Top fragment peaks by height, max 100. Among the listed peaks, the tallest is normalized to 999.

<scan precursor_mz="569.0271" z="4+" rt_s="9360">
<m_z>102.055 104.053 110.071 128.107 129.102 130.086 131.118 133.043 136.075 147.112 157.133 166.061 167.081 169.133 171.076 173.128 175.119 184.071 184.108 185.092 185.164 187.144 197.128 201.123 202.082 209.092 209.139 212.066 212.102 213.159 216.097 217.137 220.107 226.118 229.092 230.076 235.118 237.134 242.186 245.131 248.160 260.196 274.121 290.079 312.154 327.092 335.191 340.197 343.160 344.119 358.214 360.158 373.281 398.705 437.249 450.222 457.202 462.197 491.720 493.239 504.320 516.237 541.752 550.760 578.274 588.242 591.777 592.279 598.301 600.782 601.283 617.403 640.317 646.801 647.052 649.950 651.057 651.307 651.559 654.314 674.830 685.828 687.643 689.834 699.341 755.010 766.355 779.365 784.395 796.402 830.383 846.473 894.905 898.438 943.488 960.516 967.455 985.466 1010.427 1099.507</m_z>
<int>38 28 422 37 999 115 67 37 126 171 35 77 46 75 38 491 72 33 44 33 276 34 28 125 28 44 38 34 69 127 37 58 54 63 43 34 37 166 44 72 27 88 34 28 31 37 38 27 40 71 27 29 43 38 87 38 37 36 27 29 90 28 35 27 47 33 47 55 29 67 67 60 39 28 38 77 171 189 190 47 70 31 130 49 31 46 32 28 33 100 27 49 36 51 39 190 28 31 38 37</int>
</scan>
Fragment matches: 175.119 = y1, 598.301 = y5, 699.341 = y6, 796.402 = y7, 398.705 = y7^2+, 640.317 = y11^2+, 779.365 = y13^2+, 649.950 = y16^3+, 687.643 = y17^3+, 213.159 = b2, 185.164 = a2, 102.055 = immonium E, 104.053 = immonium M, 110.071 = immonium H, 133.043 = immonium C(cam), 136.075 = immonium Y
Peptide call: LVLC[Carbamidomethyl]ETYDHAM[Oxidation]KPTATNHR
How sure: 0.35
Precursor neutral mass: 2272.079 Da

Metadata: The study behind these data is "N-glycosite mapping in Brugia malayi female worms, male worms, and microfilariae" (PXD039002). Source species: Brugia malayi. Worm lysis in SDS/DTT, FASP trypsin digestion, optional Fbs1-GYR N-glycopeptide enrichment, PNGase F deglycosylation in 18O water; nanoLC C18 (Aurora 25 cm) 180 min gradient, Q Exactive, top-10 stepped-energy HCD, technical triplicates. Conditions of this sample: material: whole worms; time: adult male; treatment: PNGase F deglycosylation in 18O water; extract: total tryptic peptides (no enrichment). Peptides were produced with trypsin as the protease. Note that the instrument was Q Exactive.